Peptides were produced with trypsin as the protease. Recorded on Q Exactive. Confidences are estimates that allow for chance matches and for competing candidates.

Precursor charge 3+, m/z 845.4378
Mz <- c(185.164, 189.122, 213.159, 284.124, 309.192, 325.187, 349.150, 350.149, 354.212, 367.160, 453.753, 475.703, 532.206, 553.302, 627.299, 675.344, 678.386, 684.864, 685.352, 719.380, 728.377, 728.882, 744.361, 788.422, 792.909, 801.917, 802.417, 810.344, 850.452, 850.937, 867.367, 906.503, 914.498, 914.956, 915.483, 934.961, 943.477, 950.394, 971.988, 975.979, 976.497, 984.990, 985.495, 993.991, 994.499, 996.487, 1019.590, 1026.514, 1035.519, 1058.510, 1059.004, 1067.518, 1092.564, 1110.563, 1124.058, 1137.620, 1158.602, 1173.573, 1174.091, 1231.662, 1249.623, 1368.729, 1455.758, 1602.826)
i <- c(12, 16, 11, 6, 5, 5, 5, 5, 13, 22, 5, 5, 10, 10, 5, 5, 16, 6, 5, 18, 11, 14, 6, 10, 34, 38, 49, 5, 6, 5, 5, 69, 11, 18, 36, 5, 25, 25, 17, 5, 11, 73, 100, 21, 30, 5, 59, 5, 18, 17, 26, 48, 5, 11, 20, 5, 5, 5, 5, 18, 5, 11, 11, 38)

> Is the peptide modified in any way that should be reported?
Yes, the peptide carries oxidation on M20.

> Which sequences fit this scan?
KGPAPLNLDIPDHSFPEGTM[+15.9949]LVIG, 0.99

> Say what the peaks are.
| m/z | ion |
|---|---|
| 185.164 | internal-LV-CO |
| 189.122 | y2+ |
| 213.159 | internal-LV |
| 284.124 | internal-PEG |
| 325.187 | internal-PLN |
| 354.212 | b4+ |
| 453.753 | b9++ |
| 532.206 | internal-PEGTM[+15.9949] |
| 678.386 | b7+ |
| 684.864 | b13++ |
| 719.380 | b14-H2O++ |
| 728.377 | b14++ |
| 728.882 | b14++ isotope |
| 792.909 | b15-H2O++ |
| 801.917 | b15++ |
| 802.417 | b15++ isotope |
| 850.452 | b16++ |
| 906.503 | b9+ |
| 914.956 | b17++ |
| 934.961 | b18-NH3++ |
| 943.477 | b18++ |
| 984.990 | b19-H2O++ |
| 985.495 | b19-NH3++ |
| 993.991 | b19++ |
| 994.499 | b19++ isotope |
| 1019.590 | b10+ |
| 1058.510 | b20-H2O++ |
| 1059.004 | b20-NH3++ |
| 1067.518 | b20++ |
| 1124.058 | b21++ |
| 1173.573 | b22++ |
| 1231.662 | b12+ |
| 1368.729 | b13+ |
| 1455.758 | b14+ |
| 1602.826 | b15+ |